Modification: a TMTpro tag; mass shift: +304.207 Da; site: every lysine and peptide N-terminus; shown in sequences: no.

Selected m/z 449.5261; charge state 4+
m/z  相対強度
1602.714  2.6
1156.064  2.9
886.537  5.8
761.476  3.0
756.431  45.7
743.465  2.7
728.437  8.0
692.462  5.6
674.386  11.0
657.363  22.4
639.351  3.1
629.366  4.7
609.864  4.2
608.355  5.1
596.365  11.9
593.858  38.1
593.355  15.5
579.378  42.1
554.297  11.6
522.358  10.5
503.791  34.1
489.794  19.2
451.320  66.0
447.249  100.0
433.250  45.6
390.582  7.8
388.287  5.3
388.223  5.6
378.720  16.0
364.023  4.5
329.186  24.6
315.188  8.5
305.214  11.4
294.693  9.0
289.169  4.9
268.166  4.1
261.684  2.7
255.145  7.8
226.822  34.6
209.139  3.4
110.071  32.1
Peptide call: AGSHVHIPLGAK [99%]
Modifications: only the fixed ones; Calculated monoisotopic mass: 1794.0761 Da; Precursor error: -0.5 ppm; Explained intensity: 62%; Bond coverage: 8 of 11; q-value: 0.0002; Protein's organism: Bdellovibrio bacteriovorus; Neutral mass: 1794.075 Da
Explained peaks:
y1 +K: 451.320
y2 +A: 522.358
y2++: 261.684
y3 +G: 579.378
y4 +L: 692.462
b4: 657.363
b4++: 329.186
b5 +V: 756.431
b5++: 378.720
b6++ +H: 447.249
b7++ +I: 503.791
b4-H2O: 639.351
a4: 629.366
a5: 728.437
int(PLG): 268.166
imm(H): 110.071
intact tag: 305.214

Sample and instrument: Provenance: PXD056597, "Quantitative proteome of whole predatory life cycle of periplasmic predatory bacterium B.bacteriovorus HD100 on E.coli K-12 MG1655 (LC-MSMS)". Species: Bdellovibrio bacteriovorus HD100. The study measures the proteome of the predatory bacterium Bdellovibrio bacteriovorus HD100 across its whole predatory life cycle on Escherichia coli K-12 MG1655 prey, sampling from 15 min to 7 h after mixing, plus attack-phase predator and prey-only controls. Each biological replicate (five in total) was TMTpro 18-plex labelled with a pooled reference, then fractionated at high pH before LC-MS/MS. Sample conditions: strain: HD100 and K-12 MG1655; material: cell pellet; genotype: wild type; medium: Ca/HEPES buffer. Proteins were cut into peptides with trypsin. Mass spectrometer used: Orbitrap Fusion Lumos.